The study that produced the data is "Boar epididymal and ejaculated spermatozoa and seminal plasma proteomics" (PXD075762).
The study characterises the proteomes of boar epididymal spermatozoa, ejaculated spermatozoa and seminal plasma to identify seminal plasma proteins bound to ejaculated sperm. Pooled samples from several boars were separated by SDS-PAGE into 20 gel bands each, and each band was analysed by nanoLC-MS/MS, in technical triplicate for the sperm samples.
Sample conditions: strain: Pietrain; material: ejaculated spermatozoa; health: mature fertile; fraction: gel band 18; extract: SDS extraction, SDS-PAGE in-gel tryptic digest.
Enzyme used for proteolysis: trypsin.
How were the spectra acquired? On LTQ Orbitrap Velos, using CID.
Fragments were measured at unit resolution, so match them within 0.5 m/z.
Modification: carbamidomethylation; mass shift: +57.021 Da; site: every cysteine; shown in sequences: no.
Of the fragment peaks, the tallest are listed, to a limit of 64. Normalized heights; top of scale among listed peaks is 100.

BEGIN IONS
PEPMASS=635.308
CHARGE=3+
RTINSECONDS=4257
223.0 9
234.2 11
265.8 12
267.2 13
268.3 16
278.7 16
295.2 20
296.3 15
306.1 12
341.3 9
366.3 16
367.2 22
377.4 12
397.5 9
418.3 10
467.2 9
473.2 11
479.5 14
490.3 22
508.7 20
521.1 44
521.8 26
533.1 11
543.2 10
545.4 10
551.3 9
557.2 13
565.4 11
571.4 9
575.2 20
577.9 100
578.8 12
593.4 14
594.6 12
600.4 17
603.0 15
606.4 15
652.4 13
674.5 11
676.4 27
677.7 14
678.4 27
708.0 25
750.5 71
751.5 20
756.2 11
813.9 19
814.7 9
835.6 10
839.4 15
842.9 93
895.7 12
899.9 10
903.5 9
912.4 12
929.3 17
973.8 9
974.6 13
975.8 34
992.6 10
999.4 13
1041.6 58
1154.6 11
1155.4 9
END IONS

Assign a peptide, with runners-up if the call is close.
DSGHPASPYEIIFLRDS, 0.99

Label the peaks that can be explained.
{"377.4": "y(3)", "473.2": "y(4)-NH3", "490.3": "y(4)", "521.1": "b(10)++", "565.4": "b(6)", "577.9": "b(11)++", "652.4": "b(7)", "708.0": "b(13)++", "750.5": "y(6)", "751.5": "y(6) M+1", "842.9": "b(15)++", "899.9": "b(16)++", "912.4": "b(9)", "992.6": "y(8)", "1041.6": "b(10)", "1154.6": "b(11)", "1155.4": "b(11) M+1"}